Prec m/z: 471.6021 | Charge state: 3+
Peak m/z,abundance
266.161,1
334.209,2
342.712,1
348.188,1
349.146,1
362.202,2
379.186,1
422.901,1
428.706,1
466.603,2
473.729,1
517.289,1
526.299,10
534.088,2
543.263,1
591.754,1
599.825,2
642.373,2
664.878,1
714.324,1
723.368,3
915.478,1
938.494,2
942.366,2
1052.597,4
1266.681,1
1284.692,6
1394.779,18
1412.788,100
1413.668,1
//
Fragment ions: 723.368 is y6, 938.494 is y8, 526.299 is y9(2+), 599.825 is y10(2+), 362.202 is b2, 1266.681 is b10, 517.289 is y9-18(2+), 334.209 is a2
Peptide matches: {"K(hib)FISKPNEVHK": "40%", "anything else": "60%"}

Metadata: The sample is from Mus musculus. The sample: material: kidney. enzyme=trypsin. Instrument: timsTOF Pro. Fragment peaks have been charge-reduced to 1+ wherever their charge could be determined.